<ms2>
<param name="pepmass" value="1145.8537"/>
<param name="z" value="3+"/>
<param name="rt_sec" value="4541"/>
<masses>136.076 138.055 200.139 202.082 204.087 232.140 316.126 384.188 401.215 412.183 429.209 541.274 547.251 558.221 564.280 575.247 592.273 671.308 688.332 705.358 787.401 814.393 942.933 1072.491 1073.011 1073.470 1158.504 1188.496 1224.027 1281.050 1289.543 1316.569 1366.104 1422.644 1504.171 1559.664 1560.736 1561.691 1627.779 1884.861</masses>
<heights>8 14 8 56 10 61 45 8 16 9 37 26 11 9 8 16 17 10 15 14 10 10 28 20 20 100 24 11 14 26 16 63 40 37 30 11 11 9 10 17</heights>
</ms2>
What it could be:
1. SNNLYLVANMGDMQPC(cam)PLKTDPTSSC(cam)PPDGR	99%
Modified residues: carbamidomethylation on C16 and carbamidomethylation on C26
Elemental formula: C142H227N41O50S4
Calculated mass: 3434.5363 Da
Explained intensity: 87%
Cleavages seen: 17 of 30
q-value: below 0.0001
Protein match: Biotinidase (A0A8C4ELY3)
Residues: 153-183
Species: Dicentrarchus labrax
Fragment annotation:
136.076 → imm Y
202.082 → b2
232.140 → y2
316.126 → b3
401.215 → a4
412.183 → b4-NH3
429.209 → b4
541.274 → y5
564.280 → a5
575.247 → b5-NH3
592.273 → b5
688.332 → b6-NH3
705.358 → b6
787.401 → b7-NH3
814.393 → y15²⁺
942.933 → y17²⁺
1072.491 → y19²⁺
1073.470 → y10
1158.504 → y21²⁺
1188.496 → y11
1224.027 → y22²⁺
1281.050 → y23²⁺
1289.543 → y12
1316.569 → y24²⁺
1366.104 → y25²⁺
1422.644 → y26²⁺
1504.171 → y27²⁺
1627.779 → y15
1884.861 → y17

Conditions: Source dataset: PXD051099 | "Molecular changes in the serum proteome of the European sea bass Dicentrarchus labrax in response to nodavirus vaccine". Source organism: Dicentrarchus labrax. Conditions of this sample: material: blood serum. The proteins were cleaved with trypsin. The mass spectrometer used for acquisition was Orbitrap Exploris 480.